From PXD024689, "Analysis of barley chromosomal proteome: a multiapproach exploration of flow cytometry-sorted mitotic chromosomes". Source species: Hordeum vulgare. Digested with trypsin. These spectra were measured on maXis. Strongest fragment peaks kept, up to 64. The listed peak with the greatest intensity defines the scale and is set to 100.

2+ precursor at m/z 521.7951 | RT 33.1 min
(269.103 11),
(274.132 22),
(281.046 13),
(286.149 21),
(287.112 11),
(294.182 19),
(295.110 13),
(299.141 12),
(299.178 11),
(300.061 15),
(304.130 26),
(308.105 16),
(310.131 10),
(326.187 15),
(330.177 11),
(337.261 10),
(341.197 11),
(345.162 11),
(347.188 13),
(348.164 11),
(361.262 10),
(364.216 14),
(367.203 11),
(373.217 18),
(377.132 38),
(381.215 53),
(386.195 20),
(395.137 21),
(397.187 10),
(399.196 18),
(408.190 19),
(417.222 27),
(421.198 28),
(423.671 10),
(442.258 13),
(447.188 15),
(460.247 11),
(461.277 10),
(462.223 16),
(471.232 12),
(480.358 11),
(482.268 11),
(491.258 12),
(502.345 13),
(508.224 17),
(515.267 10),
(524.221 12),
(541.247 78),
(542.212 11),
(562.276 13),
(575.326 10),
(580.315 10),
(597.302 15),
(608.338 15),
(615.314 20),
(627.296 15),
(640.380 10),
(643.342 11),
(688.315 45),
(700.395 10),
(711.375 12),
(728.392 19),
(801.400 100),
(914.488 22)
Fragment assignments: 294.182 -> y2, 381.215 -> y3, 541.247 -> y4, 688.315 -> y5, 801.400 -> y6, 914.488 -> y7, 502.345 -> b4, 524.221 -> y4-NH3, 337.261 -> b3-H2O, 508.224 -> internal LFC(+57.02)S, 542.212 -> internal FC(+57.02)SF
Possible peptides:
1. KILFC(+57.02)SFK: near certain, 99%
Mods: carbamidomethylation on C5; Error: +7.2 ppm; Intensity explained: 33%; Bond coverage: 6 of 7; Neutral mass: 1041.576 Da; Stretches of unproven order: F7-K8